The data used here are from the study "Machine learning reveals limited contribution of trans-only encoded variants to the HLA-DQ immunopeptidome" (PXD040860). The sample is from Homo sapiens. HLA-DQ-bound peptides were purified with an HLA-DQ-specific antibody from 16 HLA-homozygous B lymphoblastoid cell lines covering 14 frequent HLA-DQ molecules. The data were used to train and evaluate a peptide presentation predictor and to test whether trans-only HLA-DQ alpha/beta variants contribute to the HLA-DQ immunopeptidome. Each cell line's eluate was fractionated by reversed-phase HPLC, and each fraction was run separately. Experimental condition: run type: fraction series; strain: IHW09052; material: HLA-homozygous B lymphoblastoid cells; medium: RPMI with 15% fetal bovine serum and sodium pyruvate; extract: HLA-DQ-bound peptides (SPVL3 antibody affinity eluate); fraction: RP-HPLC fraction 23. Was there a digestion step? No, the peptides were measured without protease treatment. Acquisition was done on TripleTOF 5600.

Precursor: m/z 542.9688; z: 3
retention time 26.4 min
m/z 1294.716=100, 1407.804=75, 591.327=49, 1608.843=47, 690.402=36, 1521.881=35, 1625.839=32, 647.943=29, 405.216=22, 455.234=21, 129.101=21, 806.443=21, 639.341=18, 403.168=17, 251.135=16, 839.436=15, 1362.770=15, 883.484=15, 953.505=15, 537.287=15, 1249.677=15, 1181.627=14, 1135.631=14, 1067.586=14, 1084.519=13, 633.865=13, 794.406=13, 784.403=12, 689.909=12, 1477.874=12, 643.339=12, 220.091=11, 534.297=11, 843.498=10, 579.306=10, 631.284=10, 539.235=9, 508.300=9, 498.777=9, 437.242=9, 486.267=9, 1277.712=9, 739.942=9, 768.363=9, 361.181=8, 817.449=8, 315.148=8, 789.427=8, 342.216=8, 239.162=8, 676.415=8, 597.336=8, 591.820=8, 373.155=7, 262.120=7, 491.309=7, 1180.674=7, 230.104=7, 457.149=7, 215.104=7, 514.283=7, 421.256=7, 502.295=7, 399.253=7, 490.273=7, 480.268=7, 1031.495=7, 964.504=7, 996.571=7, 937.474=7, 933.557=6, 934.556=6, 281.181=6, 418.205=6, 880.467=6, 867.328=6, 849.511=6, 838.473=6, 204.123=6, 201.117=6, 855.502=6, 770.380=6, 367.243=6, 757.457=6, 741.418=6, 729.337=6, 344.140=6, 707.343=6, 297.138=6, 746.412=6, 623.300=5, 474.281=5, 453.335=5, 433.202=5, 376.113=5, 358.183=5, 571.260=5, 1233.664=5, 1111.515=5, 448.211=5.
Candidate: VKNFVASHIANILNS
Chance of being right: 99%
Mods: none
Theoretical neutral mass: 1625.8889 Da
Precursor error: -2.7 ppm
Backbone bonds with an ion: 9 of 14
Source protein: Apolipoprotein B-100 (APOB, P04114)
Labelled peaks:
  1294.72 b12
  1407.80 b13
  591.33 b11²⁺
  1521.88 b14
  639.34 b12-NH3²⁺
  883.48 b8
  537.29 p-NH3³⁺
  1181.63 b11
  1067.59 b10
  643.34 y12²⁺
  220.09 y2
  534.30 b10²⁺
  498.78 b9²⁺
  1277.71 b12-NH3
  361.18 internal NFV
  342.22 b3
  490.27 b9-NH3²⁺
  996.57 b9
  746.41 b7